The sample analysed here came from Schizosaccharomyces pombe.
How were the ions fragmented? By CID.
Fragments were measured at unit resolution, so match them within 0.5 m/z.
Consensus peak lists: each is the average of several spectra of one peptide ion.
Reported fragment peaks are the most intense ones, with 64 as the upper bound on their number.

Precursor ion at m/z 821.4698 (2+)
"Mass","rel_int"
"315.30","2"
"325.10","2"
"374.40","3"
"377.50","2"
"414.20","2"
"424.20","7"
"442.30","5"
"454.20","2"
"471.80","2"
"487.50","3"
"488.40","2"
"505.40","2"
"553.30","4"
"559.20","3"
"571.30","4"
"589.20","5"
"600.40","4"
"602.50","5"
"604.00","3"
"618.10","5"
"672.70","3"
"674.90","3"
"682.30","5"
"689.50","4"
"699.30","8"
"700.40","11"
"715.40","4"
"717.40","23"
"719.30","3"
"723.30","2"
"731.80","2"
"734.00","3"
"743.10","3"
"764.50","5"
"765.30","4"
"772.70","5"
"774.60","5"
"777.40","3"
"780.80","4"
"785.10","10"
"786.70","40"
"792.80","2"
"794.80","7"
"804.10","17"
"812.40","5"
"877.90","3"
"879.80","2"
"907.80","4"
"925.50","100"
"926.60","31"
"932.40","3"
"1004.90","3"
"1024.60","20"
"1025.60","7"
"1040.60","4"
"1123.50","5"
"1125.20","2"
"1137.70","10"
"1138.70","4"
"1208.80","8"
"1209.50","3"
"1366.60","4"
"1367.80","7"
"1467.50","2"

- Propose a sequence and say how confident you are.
  FQSAALVPLLDLAQR
Match probability: 0.99

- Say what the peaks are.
  925.50: y8; 926.60: y8 M+1; 717.40: b7; 1024.60: y9; 700.40: b7-NH3; 1137.70: y10; 699.30: b7-H2O; 1208.80: y11; 1025.60: y9 M+1; 1040.60: b10; 600.40: b6-H2O; 715.40: y6

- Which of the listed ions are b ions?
  b7 and b10.

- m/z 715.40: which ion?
  m/z 715.40 is assigned as y6, that is, the last 6 residues (LDLAQR), charge 1+.

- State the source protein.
  NADH-ubiquinone oxidoreductase 24 kDa subunit homolog C11E3.12, mitochondrial (SPAC11E3.12, O13691), residues 26 to 40.

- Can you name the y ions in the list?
  y6, y8, y9, y10 and y11.